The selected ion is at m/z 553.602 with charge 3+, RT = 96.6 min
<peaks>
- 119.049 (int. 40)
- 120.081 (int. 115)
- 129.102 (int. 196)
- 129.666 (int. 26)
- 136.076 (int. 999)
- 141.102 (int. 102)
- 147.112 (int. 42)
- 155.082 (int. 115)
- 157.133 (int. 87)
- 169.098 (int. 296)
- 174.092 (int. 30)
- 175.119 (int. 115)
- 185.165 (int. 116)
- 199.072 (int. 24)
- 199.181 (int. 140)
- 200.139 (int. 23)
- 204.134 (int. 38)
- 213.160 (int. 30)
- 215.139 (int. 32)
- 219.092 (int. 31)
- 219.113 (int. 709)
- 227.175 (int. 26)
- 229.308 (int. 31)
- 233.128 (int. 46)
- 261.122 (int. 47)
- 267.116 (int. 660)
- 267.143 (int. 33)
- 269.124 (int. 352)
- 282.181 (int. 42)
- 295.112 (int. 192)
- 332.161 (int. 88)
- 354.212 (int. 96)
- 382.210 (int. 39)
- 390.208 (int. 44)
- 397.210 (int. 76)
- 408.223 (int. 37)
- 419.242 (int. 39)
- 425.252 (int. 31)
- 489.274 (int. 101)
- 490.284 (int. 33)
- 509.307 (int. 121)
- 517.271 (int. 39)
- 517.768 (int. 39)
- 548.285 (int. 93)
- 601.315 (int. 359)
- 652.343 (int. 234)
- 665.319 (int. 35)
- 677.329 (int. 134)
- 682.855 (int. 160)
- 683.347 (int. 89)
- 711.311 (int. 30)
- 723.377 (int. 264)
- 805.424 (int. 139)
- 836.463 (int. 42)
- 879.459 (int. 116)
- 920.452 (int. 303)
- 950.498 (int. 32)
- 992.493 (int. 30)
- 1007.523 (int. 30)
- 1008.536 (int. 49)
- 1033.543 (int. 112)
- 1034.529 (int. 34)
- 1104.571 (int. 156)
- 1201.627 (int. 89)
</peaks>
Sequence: YMYPAIDKEEMLR (0.99)
Modifications: none
Elemental formula: C74H115N17O22S2
Theoretical neutral mass: 1657.7844 Da
Share of listed intensity explained: 52%
Bond coverage: 10 of 12
From protein: Signal transducer and activator of transcription 1 (sta-1, Q9NAD6)
Location: 557-569
Order not fixed by the main ion series: Y1-M2, M11-L12
Fragment matches: immonium Y at 136.076, PA-CO internal at 141.102, PA internal at 169.098, y1 at 175.119, YP-CO internal at 233.128, YP internal at 261.122, a2 at 267.116, PAI internal at 282.181, b2 at 295.112, YPA internal at 332.161, PAID internal at 397.210, y3 at 419.242, y8²⁺ at 517.271, y8²⁺ M+1 at 517.768, y4 at 548.285, y10²⁺ at 601.315, y5 at 677.329, y6 at 805.424, y7 at 920.452, y8 at 1033.543, y9 at 1104.571, y10 at 1201.627

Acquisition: In terms of species, the sample is from Caenorhabditis elegans. The sample: material: whole animals, neuronal proteins labelled by TurboID; genotype: pan-neuronal pkc-1(A160E) gain of function; pan-neuronal TurboID; time: young adult; extract: streptavidin-enriched proteins, total peptides. Protease used: trypsin. Mass spectrometer: Q Exactive HF. Fragmentation method: HCD.